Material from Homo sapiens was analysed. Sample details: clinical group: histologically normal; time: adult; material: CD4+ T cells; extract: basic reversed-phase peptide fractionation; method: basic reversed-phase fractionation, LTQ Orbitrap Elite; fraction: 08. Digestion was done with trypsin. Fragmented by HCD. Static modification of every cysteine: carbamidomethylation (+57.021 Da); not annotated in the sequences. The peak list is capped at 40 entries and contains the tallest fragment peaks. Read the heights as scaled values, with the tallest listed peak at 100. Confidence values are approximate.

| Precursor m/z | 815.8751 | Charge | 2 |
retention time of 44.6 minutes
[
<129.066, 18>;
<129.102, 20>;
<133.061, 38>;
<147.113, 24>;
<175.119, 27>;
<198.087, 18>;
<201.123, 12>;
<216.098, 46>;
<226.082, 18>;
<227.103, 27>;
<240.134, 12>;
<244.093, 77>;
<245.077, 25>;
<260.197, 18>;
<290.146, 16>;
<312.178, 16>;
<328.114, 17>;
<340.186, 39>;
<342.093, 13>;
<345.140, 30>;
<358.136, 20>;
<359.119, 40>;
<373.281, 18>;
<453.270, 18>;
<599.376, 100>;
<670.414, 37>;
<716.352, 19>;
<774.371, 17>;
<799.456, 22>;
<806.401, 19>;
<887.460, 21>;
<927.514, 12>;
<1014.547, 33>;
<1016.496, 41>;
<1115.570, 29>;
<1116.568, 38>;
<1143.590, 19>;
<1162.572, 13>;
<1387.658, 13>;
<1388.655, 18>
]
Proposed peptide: N(deam)QDEESQEAPELLK - uncertain or NQ(deam)DEESQEAPELLK - uncertain
The peaks do not settle the modification site.
Protein match: ATP-binding cassette sub-family F member 1 (ABCF1, Q8NE71)
Residues: 590-603
Taxon: Homo sapiens
Labelled peaks, taking the likeliest candidate:
[
<129.066, 18> [unknown];
<129.102, 20> [y(1)-H2O];
<133.061, 38> [unknown];
<147.113, 24> [y(1)];
<175.119, 27> [unknown];
<198.087, 18> [unknown];
<201.123, 12> [unknown];
<216.098, 46> [a(2)];
<226.082, 18> [b(2)-H2O];
<227.103, 27> [int. PE];
<240.134, 12> [unknown];
<244.093, 77> [b(2)];
<245.077, 25> [int. DE];
<260.197, 18> [y(2)];
<290.146, 16> [unknown];
<312.178, 16> [unknown];
<328.114, 17> [unknown];
<340.186, 39> [int. PEL];
<342.093, 13> [b(3)-NH3];
<345.140, 30> [int. ESQ];
<358.136, 20> [unknown];
<359.119, 40> [b(3)];
<373.281, 18> [y(3)];
<453.270, 18> [int. PELL];
<599.376, 100> [y(5)];
<670.414, 37> [y(6)];
<716.352, 19> [unknown];
<774.371, 17> [unknown];
<799.456, 22> [y(7)];
<806.401, 19> [unknown];
<887.460, 21> [unknown];
<927.514, 12> [y(8)];
<1014.547, 33> [y(9)];
<1016.496, 41> [unknown];
<1115.570, 29> [unknown];
<1116.568, 38> [unknown];
<1143.590, 19> [y(10)];
<1162.572, 13> [unknown];
<1387.658, 13> [y(12)];
<1388.655, 18> [y(12) isotope]
]